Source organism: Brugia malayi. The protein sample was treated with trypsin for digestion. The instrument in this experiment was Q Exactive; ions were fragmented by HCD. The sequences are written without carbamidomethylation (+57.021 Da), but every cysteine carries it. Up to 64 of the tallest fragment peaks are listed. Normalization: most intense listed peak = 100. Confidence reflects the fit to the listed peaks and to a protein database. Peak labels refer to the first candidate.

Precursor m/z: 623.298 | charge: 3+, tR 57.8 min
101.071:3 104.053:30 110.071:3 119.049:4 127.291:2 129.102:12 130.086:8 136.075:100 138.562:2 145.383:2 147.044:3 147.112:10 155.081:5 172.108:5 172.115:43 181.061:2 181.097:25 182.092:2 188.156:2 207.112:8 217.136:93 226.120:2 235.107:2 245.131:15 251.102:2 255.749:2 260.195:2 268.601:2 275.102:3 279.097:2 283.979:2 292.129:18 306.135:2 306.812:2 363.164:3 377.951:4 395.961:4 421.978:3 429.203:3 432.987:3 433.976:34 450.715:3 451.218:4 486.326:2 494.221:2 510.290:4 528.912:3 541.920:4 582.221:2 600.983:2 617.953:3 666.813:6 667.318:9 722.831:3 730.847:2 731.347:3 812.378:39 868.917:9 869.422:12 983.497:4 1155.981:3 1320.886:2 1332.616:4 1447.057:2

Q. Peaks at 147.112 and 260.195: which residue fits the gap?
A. The gap amounts to 113.083; the matching residue is leucine or isoleucine (L/I) at residue mass 113.084.

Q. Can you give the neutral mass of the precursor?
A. A neutral mass of 1866.872 Da follows from (m/z − 1.00728) × 3.

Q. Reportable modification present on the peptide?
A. Negative.

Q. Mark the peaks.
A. immonium Q 101.07; immonium M 104.05; y1-H2O 129.10; y1-NH3 130.09; immonium Y 136.08; y1 147.11; internal-AY-CO 207.11; a2 217.14; internal-AY 235.11; b2 245.13; internal-SY 251.10; y2 260.20; internal-YD 279.10; internal-YQ 292.13; internal-YQA 363.16; internal-KDSY 494.22; y4 510.29; y13^3+ 541.92; y11^2+ 666.81; y11^2+ 13C 667.32; y12^2+ 730.85; y12^2+ 13C 731.35; y13^2+ 812.38; y14^2+ 868.92; y14^2+ 13C 869.42; y8 983.50; y11 1332.62

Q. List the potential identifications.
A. MIYQAYDTEKDSYIK
Confidence: 99%